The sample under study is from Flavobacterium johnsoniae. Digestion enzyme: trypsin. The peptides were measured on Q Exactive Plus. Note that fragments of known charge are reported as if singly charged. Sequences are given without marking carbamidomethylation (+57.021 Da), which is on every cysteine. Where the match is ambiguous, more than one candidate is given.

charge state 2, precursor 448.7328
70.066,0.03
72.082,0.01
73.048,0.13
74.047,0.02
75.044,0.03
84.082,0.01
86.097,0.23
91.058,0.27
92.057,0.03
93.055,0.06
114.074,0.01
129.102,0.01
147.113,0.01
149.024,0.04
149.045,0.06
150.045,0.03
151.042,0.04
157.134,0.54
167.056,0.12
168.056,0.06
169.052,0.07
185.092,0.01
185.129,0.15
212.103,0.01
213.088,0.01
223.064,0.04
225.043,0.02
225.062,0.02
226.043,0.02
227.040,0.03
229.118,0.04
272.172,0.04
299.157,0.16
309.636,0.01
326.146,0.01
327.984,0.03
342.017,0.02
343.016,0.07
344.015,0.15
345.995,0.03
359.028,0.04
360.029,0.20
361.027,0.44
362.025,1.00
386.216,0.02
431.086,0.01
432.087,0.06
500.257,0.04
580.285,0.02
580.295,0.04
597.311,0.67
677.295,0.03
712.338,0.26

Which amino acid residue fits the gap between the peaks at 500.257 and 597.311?
The spacing comes out at 97.054. That corresponds to proline (P), residue mass 97.053.

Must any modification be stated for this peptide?
The answer is no.

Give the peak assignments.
{"y2": 272.172, "y3": 386.216, "y4": 500.257, "y5": 597.311, "y5++": 299.157, "y6": 712.338, "b2": 185.129, "y5-NH3": 580.285, "a2": 157.134, "internal PNN": 326.146, "imm. P": 70.066, "imm. L/I": 86.097}

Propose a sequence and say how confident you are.
AIDPNNPR [99%]

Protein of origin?
Tetratricopeptide repeat protein (SAMN05444388_102488, A0A1M5JEH5), residues 139 to 146; number of other genes with the same peptide: 1.

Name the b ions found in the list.
b2.

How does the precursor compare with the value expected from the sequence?
The error is -0.1 ppm, given a calculated m/z of 448.7329.